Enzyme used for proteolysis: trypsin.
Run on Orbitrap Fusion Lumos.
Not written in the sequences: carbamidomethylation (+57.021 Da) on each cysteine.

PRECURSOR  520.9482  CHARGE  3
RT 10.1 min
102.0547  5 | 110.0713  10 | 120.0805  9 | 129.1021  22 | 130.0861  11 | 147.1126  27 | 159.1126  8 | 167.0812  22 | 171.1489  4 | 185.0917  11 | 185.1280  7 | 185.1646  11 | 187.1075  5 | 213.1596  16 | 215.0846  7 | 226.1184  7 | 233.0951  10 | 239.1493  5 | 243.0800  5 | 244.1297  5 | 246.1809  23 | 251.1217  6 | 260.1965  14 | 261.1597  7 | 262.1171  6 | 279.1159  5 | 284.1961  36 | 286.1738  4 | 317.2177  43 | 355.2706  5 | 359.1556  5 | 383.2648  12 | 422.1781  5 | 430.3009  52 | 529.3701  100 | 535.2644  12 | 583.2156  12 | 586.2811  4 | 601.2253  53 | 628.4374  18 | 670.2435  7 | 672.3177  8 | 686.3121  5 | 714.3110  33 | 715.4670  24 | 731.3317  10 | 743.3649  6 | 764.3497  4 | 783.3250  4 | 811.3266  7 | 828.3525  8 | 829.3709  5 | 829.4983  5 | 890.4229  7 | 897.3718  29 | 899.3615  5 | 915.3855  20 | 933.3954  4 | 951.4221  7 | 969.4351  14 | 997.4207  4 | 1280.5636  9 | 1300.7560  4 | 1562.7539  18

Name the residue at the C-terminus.
K, that is, lysine.

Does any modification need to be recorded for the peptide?
No reportable modification.

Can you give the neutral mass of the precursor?
It comes to 1559.823 Da, via (m/z − 1.00728) × 3.

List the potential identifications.
EMDKDLNSVVIAVK (confident)

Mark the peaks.
102.0547 -> a1, 129.1021 -> y1-H2O, 130.0861 -> y1-NH3, 147.1126 -> y1, 159.1126 -> y3++, 185.1280 -> int IA, 185.1646 -> int VI-CO, 187.1075 -> int SV, 213.1596 -> int VI, 233.0951 -> a2, 243.0800 -> b2-H2O, 244.1297 -> int DK, 246.1809 -> y2, 284.1961 -> int VIA, 286.1738 -> int SVV, 317.2177 -> y3, 359.1556 -> int DKD, 383.2648 -> int VVIA, 430.3009 -> y4, 529.3701 -> y5, 601.2253 -> b5-H2O, 628.4374 -> y6, 714.3110 -> b6-H2O, 715.4670 -> y7, 828.3525 -> b7-H2O, 915.3855 -> b8-H2O, 933.3954 -> b8, 1300.7560 -> y12